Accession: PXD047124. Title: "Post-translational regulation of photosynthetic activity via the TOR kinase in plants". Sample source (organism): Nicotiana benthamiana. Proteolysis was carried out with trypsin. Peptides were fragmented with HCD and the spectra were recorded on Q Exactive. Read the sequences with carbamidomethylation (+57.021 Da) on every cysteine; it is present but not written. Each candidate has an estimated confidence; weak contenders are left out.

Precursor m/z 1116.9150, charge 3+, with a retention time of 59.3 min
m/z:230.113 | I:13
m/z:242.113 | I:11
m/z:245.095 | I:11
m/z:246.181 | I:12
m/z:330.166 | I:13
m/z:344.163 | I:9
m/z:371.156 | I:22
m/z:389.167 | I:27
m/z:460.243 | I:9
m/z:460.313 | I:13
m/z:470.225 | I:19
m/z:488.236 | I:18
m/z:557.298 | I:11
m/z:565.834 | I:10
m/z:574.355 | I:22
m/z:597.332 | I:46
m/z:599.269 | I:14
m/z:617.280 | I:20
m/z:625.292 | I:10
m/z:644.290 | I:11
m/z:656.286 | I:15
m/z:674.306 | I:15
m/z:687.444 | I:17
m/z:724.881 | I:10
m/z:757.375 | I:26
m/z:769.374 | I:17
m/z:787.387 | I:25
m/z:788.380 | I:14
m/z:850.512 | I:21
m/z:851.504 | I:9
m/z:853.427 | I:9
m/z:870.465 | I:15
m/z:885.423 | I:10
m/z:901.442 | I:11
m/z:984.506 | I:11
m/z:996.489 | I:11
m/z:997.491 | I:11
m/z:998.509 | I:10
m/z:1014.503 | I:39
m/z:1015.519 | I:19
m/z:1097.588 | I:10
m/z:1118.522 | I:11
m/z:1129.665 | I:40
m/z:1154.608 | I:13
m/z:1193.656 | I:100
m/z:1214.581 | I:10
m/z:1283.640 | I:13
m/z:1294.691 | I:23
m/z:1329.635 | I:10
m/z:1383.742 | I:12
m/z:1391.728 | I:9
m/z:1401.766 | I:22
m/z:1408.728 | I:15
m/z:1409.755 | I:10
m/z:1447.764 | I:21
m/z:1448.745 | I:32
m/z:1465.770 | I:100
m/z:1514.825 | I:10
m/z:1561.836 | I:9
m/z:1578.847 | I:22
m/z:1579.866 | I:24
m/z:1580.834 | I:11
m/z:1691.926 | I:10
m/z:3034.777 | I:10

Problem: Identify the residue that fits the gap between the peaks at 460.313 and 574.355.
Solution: gap=114.042; residue=asparagine (N); residue mass=114.043

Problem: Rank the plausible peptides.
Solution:
- SATEVEGLNIAEDVTQLIGNTPM[+15.9949]VYLNTIVK (0.99)

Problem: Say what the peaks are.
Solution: int TQ at 230.11, b3-H2O at 242.11, int PM[+15.9949] at 245.10, y2 at 246.18, int TEV at 330.17, int PM[+15.9949]V at 344.16, b4-H2O at 371.16, b4 at 389.17, a5 at 460.24, y4 at 460.31, b5-H2O at 470.23, b5 at 488.24, y5 at 574.36, y10++ at 597.33, b6-H2O at 599.27, b6 at 617.28, b7-H2O at 656.29, b7 at 674.31, y6 at 687.44, y13-NH3++ at 724.88, b8-H2O at 769.37, b8 at 787.39, y7 at 850.51, b9 at 901.44, b10-H2O at 996.49, b10-NH3 at 997.49, b10 at 1014.50, y10-CH4SO at 1129.67, y10 at 1193.66, b12 at 1214.58, y11 at 1294.69, b13 at 1329.64, y12-NH3 at 1391.73, y13-CH4SO at 1401.77, y12 at 1408.73, y13-H2O at 1447.76, y13-NH3 at 1448.75, y13 at 1465.77, y14-NH3 at 1561.84, y14 at 1578.85, y15 at 1691.93

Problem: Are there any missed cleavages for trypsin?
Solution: Zero missed sites.

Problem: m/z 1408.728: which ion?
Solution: m/z 1408.728 = y12; the last 12 residues (NTPMVYLNTIVK), charge 1+.

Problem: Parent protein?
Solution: Cysteine synthase (LOC104219371, A0A1U7W303, Nicotiana sylvestris), residues 61 to 91 (not unique: other genes encoding it, 1).

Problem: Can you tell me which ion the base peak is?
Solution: m/z 1465.770 corresponds to y13, i.e. the last 13 residues (GNTPMVYLNTIVK), charge 1+.